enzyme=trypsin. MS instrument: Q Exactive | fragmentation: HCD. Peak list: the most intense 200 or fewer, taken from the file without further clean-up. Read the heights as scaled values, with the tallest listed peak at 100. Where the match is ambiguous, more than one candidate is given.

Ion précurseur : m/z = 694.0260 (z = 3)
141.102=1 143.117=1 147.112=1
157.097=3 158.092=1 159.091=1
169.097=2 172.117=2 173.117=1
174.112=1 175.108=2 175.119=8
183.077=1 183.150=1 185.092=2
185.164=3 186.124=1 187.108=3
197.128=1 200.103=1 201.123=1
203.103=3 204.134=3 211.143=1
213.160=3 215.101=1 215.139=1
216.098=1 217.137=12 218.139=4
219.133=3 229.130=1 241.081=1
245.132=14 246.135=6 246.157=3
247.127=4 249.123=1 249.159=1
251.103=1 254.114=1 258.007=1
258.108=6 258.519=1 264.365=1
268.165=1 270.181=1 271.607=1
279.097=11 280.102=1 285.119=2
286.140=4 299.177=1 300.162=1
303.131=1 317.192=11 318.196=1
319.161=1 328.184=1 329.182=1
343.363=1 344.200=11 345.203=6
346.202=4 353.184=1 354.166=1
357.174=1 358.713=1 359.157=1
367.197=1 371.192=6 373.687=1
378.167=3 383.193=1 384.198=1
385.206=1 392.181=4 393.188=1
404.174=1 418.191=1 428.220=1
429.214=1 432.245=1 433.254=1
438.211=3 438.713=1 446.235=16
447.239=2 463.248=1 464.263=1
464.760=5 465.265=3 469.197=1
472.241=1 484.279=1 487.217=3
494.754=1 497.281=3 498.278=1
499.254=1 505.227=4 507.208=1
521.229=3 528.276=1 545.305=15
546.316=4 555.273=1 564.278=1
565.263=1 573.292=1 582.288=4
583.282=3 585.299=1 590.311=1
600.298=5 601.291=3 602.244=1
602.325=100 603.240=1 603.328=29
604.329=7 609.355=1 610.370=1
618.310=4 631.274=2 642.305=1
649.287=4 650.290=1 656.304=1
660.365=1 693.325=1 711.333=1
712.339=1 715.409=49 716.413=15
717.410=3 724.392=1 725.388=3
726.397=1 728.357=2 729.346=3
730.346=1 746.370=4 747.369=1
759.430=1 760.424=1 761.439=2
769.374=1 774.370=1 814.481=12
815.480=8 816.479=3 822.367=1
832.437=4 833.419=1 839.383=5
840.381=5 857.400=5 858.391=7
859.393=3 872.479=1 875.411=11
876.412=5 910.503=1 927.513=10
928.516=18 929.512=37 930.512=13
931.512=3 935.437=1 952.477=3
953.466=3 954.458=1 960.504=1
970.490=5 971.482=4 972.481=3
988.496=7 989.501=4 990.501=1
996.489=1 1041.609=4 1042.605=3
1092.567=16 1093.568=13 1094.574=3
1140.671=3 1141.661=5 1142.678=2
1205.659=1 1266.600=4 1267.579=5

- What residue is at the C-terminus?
  R, that is, arginine.

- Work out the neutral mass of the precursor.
  2079.056 Da, where the mass equals 3 times (m/z − 1.00728).

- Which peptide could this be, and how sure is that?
  TTTNSIQEIYDVLGVEAAR
Reliability: very strong, 99%

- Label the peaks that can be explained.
  157.097 internal-GV; 158.092 y1-NH3+; 175.108 a2+; 175.119 y1+; 185.092 b2-H2O+; 185.164 internal-VL-CO; 187.108 internal-DV-CO; 201.123 internal-SI; 203.103 b2+; 213.160 internal-VL; 215.101 internal-DV; 216.098 internal-TN; 229.130 y2-NH3+; 246.157 y2+; 251.103 internal-YD-CO; 258.108 internal-QE; 270.181 internal-VLG; 279.097 internal-YD; 280.102 internal-YD M+1; 285.119 internal-TNS-H2O; 286.140 b3-H2O+; 300.162 y3-NH3+; 303.131 internal-TNS; 317.192 y3+; 318.196 y3+ M+1; 328.184 internal-DVL; 329.182 internal-SIQ; 353.184 internal-IQE-H2O; 357.174 internal-GVEA; 371.192 internal-IQE; 378.167 internal-YDV; 385.206 internal-DVLG; 392.181 internal-IYD; 393.188 internal-IYD M+1; 418.191 b4+; 428.220 y4-H2O+; 429.214 y4-NH3+; 446.235 y4+; 447.239 y4+ M+1; 484.279 internal-IQEI; 487.217 b5-H2O+; 505.227 b5+; 528.276 y5-NH3+; 545.305 y5+; 585.299 y6-NH3+; 590.311 a6+; 600.298 b6-H2O+; 601.291 b6-NH3+; 602.325 y6+; 603.328 y6+ M+1; 604.329 y6+ M+2; 618.310 b6+; 715.409 y7+; 716.413 y7+ M+1; 717.410 y7+ M+2; 728.357 b7-H2O+; 729.346 b7-NH3+; 730.346 b7-NH3+ M+1; 746.370 b7+; 747.369 b7+ M+1; 814.481 y8+; 815.480 y8+ M+1; 816.479 y8+ M+2; 857.400 b8-H2O+; 858.391 b8-NH3+; 859.393 b8-NH3+ M+1; 875.411 b8+; 876.412 b8+ M+1; 929.512 y9+; 930.512 y9+ M+1; 931.512 y9+ M+2; 960.504 a9+; 970.490 b9-H2O+; 988.496 b9+; 989.501 b9+ M+1; 990.501 b9+ M+2; 1092.567 y10+; 1093.568 y10+ M+1; 1094.574 y10+ M+2; 1205.659 y11+; 1266.600 b11+

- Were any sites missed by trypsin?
  Zero missed sites.

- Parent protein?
  DNA-directed RNA polymerase subunit Rpo1C (rpo1C, R9T973, Methanomassiliicoccus intestinalis), residues 355 to 373; the same sequence is also encoded elsewhere (other genes: 1).